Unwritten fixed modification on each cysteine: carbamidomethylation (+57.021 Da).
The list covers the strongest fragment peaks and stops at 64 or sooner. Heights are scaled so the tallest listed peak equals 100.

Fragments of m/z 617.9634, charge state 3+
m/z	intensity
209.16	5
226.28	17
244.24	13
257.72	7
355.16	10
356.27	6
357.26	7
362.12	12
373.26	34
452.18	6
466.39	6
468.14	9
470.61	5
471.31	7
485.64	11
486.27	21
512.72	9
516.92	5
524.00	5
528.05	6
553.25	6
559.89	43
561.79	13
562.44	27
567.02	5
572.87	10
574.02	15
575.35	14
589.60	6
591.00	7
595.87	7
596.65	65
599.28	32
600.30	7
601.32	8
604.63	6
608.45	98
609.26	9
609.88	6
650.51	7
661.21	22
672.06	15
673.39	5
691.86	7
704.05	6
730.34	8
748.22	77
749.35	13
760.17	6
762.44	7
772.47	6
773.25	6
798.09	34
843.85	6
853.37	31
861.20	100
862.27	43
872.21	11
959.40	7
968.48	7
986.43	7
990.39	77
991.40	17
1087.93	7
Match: KKAEEFSSM(+15.99)QAEWHK
Certainty: 0.90
Theoretical neutral mass: 1850.8621 Da
Precursor mass error: +3.4 ppm
Matched intensity: 12%
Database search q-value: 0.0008
Organism: Trichococcus patagoniensis
Measured neutral mass: 1850.868 Da
Order taken from the database: K2-S7, S8-A11, W13-H14
Labelled peaks:
209.16	5	unknown
226.28	17	unknown
244.24	13	unknown
257.72	7	unknown
355.16	10	unknown
356.27	6	unknown
357.26	7	unknown
362.12	12	unknown
373.26	34	unknown
452.18	6	y3-H2O
466.39	6	unknown
468.14	9	unknown
470.61	5	unknown
471.31	7	unknown
485.64	11	unknown
486.27	21	unknown
512.72	9	unknown
516.92	5	y8++
524.00	5	unknown
528.05	6	unknown
553.25	6	unknown
559.89	43	unknown
561.79	13	unknown
562.44	27	unknown
567.02	5	unknown
572.87	10	unknown
574.02	15	unknown
575.35	14	y14+++
589.60	6	unknown
591.00	7	unknown
595.87	7	unknown
596.65	65	unknown
599.28	32	y4
600.30	7	y4 iso1
601.32	8	unknown
604.63	6	unknown
608.45	98	unknown
609.26	9	unknown
609.88	6	unknown
650.51	7	unknown
661.21	22	unknown
672.06	15	unknown
673.39	5	unknown
691.86	7	b12++
704.05	6	unknown
730.34	8	unknown
748.22	77	unknown
749.35	13	unknown
760.17	6	unknown
762.44	7	unknown
772.47	6	unknown
773.25	6	unknown
798.09	34	y6 or y13++
843.85	6	unknown
853.37	31	b14++
861.20	100	unknown
862.27	43	unknown
872.21	11	unknown
959.40	7	unknown
968.48	7	unknown
986.43	7	unknown
990.39	77	unknown
991.40	17	unknown
1087.93	7	unknown

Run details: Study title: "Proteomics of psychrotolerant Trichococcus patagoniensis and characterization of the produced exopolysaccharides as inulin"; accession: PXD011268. Species of origin: Trichococcus patagoniensis. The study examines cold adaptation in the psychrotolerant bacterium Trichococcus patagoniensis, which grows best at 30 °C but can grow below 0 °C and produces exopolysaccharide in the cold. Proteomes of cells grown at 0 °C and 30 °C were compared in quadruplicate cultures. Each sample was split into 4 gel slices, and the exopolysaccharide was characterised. Experimental condition: strain: DSM 18806T; material: cells; treatment: growth at 30 °C; extract: French press lysate, in-gel tryptic digest; fraction: gel slice a. enzyme=trypsin. Precursors were fragmented using CID; instrument: LTQ Orbitrap. Expect fragment mass errors of up to 0.5 m/z.